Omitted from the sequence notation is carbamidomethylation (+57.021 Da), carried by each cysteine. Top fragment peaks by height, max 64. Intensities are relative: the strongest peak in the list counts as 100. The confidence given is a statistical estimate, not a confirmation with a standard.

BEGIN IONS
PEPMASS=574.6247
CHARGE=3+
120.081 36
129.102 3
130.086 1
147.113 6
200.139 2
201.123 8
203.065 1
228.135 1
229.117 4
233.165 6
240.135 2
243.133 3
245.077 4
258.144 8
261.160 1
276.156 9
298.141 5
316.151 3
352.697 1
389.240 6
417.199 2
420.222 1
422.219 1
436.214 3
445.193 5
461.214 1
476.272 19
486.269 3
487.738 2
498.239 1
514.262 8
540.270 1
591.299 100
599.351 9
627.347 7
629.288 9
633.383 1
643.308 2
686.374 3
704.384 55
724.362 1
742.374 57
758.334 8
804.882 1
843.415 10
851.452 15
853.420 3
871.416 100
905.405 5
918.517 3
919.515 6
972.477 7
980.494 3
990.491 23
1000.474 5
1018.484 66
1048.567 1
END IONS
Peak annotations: y1 +K (147.113), y2 +E (276.156), y3 +L (389.240), y4 +S (476.272), y5 +N[+0.9840] (591.299), y6 +I (704.384), y6^2 (352.697), y7 +F (851.452), y8 +E (980.494), b2 +LD (229.117), b4 +RE (514.262), b5 +L (627.347), b6 +D (742.374), b7 +E (871.416), b7^2 (436.214), b8 +F (1018.484), y1-H2O (129.102), y1-NH3 (130.086), y2-H2O (258.144), y6-H2O (686.374), b6-H2O (724.362), b8-H2O (1000.474), a2 (201.123), a4 (486.269), a5 (599.351), a8 (990.491), int. N[+0.9840]S (203.065), int. FI-CO (233.165), int. EL (243.133), int. DE (245.077), int. FI (261.160), int. IN[+0.9840]S-H2O (298.141), int. IN[+0.9840]S (316.151), int. N[+0.9840]SLE (445.193), imm(F) (120.081)
Peptide: LDRELDEFIN[+0.9840]SLEK (99%)
Modified residues: deamidation on N10
Molecular formula: C75H120N18O28
Bond coverage: 11 of 13
From protein: Tetratricopeptide repeat protein 4-like (LOC113494185, A0A7E5VIU9)
Protein's organism: Trichoplusia ni
Observed mass: 1720.852 Da
Order not fixed by the main ion series: L1-D2, R3-E4

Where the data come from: Organisms in this study: Spodoptera frugiperda and Trichoplusia ni. Sample conditions: strain: High Five; material: cells; extract: tryptic peptides, high pH reversed-phase prefractionated; method: MaxQuant Andromeda peak list, HCD FTMS. The protease used was trypsin. Note that fragments of known charge are reported as if singly charged.